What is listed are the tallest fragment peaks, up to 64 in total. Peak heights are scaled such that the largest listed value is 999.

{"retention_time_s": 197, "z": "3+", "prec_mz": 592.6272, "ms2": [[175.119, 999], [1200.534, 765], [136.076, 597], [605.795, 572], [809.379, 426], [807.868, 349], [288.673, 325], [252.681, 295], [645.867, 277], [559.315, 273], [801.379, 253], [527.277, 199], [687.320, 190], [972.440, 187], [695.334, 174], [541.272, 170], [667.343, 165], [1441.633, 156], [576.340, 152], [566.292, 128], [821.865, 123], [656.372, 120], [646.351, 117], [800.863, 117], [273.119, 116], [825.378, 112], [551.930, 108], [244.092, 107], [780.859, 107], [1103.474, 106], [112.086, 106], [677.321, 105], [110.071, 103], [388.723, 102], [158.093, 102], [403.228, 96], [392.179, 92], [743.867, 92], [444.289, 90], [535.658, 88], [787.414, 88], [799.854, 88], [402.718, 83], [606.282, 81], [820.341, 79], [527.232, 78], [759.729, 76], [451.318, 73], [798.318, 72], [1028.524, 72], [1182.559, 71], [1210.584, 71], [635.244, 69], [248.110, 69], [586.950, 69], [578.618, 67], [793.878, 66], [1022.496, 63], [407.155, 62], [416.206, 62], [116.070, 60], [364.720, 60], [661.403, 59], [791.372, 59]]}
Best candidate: [TMTpro]-RDPMYNEYLDR (confident, 99%)
PTMs: a TMTpro tag on the N-terminus
Elemental formula: C71[13C]7H119N19[15N]2O24S
Monoisotopic mass: 1774.8633 Da
Precursor error: -2.0 ppm
Intensity explained: 65%
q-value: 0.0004
Protein match: Golgi to ER traffic protein 4 homolog (GET4, Q7L5D6)
Position in protein: 268-278
Taxon: Homo sapiens
Neutral mass: 1774.860 Da
Peak annotations: 112.086 imm. R-NH3, 136.076 imm. Y, 158.093 y1-NH3, 175.119 y1, 244.092 int(NE), 273.119 y2-NH3, 288.673 b2++, 392.179 int(YLD), 402.718 b4++, 403.228 y3, 407.155 int(YNE), 541.272 b6++, 559.315 b2-NH3, 566.292 y4, 576.340 b2, 586.950 parent-NH3+++, 605.795 b7++, 635.244 int(PMYNE), 656.372 b3-NH3, 677.321 y5-H2O, 687.320 b8++, 695.334 y5, 743.867 b9++, 787.414 b4-NH3, 791.372 y6-H2O, 801.379 b10++, 809.379 y6, 972.440 y7, 1103.474 y8, 1200.534 y9, 1210.584 b7

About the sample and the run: The biological material was derived from Homo sapiens. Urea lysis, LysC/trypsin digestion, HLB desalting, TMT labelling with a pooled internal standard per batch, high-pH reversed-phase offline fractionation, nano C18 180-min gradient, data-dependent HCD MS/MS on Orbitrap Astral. Experimental condition: run type: fraction series; material: spinal cord tissue; extract: high-pH reversed-phase peptide fraction; fraction: 49. Digested with trypsin. Which instrument and fragmentation? Orbitrap Astral and HCD.